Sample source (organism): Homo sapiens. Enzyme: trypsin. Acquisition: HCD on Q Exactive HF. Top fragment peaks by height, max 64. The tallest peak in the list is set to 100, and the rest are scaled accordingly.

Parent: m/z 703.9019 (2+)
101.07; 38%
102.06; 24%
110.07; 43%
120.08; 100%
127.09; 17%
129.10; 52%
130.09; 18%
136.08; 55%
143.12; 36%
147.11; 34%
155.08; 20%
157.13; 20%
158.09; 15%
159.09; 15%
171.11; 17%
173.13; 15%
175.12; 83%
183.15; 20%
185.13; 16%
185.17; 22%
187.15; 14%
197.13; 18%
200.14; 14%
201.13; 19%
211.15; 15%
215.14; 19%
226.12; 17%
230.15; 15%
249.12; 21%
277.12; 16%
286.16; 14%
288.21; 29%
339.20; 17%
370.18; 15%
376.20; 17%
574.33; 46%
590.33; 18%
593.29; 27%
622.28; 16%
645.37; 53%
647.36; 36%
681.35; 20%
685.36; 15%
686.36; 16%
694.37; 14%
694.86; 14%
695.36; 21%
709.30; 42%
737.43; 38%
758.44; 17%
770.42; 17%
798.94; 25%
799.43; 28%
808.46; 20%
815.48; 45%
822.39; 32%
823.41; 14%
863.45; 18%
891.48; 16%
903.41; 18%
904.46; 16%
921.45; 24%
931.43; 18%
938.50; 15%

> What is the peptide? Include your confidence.
LPQLM[Oxidation]APTPPGLR
Conf.: very high, 99%
Alternative assignments: none in contention

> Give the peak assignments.
y1+ 175.12 | y2+ 288.21 | y7+ 737.43 | y8+ 808.46 | y12++ 647.36 | b2+ 211.15 | b3+ 339.20 | y1-NH3+ 158.09 | a2+ 183.15 | imm. Q 101.07

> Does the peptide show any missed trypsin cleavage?
No missed sites.

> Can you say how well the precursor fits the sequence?
Calc. m/z 703.8949, error +10.0 ppm.

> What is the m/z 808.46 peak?
The ion at m/z 808.46 is y8+, corresponding to the last 8 residues (APTPPGLR), charge 1+.

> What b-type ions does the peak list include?
b2 and b3.